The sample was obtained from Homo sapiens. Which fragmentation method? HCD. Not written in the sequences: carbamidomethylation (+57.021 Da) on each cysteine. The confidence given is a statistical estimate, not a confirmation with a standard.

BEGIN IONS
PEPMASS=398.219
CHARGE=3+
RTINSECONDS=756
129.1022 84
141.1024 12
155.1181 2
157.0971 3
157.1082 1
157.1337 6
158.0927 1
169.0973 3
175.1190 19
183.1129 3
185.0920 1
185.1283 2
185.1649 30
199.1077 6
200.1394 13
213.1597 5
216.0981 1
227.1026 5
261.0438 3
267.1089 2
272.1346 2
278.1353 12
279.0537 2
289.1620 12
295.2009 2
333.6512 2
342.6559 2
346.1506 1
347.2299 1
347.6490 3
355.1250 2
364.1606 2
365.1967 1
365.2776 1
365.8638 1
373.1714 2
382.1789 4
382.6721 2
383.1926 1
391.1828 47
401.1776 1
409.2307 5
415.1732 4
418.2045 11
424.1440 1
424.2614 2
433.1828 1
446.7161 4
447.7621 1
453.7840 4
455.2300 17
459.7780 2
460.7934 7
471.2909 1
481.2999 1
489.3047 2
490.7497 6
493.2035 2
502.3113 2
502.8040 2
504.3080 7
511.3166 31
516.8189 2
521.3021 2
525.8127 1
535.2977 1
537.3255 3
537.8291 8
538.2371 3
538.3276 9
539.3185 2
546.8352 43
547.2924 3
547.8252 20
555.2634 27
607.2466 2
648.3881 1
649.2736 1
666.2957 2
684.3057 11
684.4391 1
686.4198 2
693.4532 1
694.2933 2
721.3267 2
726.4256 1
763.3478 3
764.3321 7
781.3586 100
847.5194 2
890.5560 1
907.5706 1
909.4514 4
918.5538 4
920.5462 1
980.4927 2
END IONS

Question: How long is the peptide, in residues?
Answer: Length: 10 residues.

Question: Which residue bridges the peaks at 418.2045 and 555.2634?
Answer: Observed 137.0589, residue mass 137.0589, matched to histidine (H).

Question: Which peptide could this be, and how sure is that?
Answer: VLAKPEHENR
Match confidence: 99%

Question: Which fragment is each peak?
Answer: 175.1190 is y1, 289.1620 is y2, 418.2045 is y3, 555.2634 is y4, 278.1353 is y4(2+), 684.3057 is y5, 342.6559 is y5(2+), 781.3586 is y6, 391.1828 is y6(2+), 909.4514 is y7, 455.2300 is y7(2+), 980.4927 is y8, 490.7497 is y8(2+), 547.2924 is y9(2+), 365.1967 is y9(3+), 213.1597 is b2, 157.1082 is y1-18, 158.0927 is y1-17, 272.1346 is y2-17, 401.1776 is y3-17, 538.2371 is y4-17, 666.2957 is y5-18, 333.6512 is y5-18(2+), 763.3478 is y6-18, 764.3321 is y6-17, 382.1789 is y6-18(2+), 382.6721 is y6-17(2+), 446.7161 is y7-17(2+), 185.1649 is a2, 157.1337 is int LA-28, 185.1283 is int LA, 199.1077 is int PE-28, 200.1394 is int AK, 227.1026 is int PE, 267.1089 is int EH, 346.1506 is int PEH-18, 364.1606 is int PEH, 493.2035 is int PEHE, 607.2466 is int PEHEN